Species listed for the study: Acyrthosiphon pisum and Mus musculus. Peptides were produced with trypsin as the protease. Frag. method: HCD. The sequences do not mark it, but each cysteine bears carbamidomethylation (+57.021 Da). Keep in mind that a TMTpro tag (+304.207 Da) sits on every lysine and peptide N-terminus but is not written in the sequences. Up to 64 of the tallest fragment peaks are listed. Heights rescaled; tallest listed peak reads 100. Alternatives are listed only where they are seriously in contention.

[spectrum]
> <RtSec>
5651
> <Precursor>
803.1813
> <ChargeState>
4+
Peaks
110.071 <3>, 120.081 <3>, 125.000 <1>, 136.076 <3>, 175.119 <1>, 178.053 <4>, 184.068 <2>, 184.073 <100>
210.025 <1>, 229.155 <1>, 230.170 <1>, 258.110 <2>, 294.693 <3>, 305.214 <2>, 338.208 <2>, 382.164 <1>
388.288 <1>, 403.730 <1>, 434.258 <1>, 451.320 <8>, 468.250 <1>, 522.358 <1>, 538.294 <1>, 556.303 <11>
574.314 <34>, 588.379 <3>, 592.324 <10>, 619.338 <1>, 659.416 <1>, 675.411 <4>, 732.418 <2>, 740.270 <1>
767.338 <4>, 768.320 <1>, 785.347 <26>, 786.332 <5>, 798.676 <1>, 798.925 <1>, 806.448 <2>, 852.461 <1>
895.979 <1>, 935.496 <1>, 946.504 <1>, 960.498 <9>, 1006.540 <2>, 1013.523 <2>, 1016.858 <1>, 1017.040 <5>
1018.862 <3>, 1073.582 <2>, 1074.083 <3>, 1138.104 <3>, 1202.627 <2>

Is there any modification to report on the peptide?
No, there is none to report.

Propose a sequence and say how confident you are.
ESLTGVDVLREEASEILEEMSHK
Reliability: 0.99

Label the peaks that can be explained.
- 110.071: Imm-H
- 294.693: y2++
- 305.214: whole tag
- 338.208: y3++
- 403.730: y4++
- 434.258: b1+
- 451.320: y1+
- 468.250: y5++
- 588.379: y2+
- 675.411: y3+
- 798.676: precursor-H2O++++
- 798.925: precursor-NH3++++
- 806.448: y4+
- 852.461: b13++
- 895.979: b14++
- 935.496: y5+
- 960.498: b15++
- 1006.540: b7+
- 1017.040: b16++
- 1073.582: b17++
- 1074.083: b17++ M+1
- 1138.104: b18++
- 1202.627: b19++

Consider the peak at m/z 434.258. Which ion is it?
m/z: 434.258 | Ion: b1+ | Description: the first residue (E), charge 1+

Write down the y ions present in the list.
y1, y2, y3, y4 and y5.

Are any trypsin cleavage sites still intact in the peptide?
The count is 1, after R10.